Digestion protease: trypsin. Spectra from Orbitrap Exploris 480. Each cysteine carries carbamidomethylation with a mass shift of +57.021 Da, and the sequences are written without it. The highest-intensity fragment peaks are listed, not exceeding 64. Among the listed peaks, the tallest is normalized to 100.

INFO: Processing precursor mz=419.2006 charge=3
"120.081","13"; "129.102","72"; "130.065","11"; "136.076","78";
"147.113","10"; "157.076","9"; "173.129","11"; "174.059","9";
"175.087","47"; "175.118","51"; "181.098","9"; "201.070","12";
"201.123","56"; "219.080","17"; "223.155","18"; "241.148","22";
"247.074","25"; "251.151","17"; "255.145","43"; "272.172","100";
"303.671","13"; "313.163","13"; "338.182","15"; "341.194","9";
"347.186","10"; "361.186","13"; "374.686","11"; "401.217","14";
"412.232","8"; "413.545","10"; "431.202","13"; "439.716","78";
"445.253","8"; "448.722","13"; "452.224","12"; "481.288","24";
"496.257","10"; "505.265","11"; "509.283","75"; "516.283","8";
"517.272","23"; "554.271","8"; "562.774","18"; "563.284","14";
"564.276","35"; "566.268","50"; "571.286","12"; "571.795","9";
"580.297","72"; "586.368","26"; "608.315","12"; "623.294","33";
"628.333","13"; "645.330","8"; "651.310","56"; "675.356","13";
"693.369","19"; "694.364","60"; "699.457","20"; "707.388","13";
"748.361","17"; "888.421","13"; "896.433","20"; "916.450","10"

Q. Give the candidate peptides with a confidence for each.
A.
1. MDLW(+15.99)KNNYR, probability 0.90

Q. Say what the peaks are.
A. y1 = 175.118, y2 = 338.182, y3 = 452.224, y4 = 566.268, y5 = 694.364, y6 = 896.433, y6^2+ = 448.722, y7^2+ = 505.265, y8^2+ = 562.774, b2 = 247.074, a2 = 219.080, Imm-Y = 136.076

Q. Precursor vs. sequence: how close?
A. With a calculated m/z of 419.2011, the error comes to -1.2 ppm.

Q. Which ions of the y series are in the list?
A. y1, y2, y3, y4, y5, y6, y7 and y8.

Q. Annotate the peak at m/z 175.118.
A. Ion: y1. m/z: 175.118. Corresponds to the last residue (R), charge 1+.

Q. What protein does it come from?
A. C-type lectin domain-containing protein (LOC127366840, A0A8C4DX03), residues 45 to 53.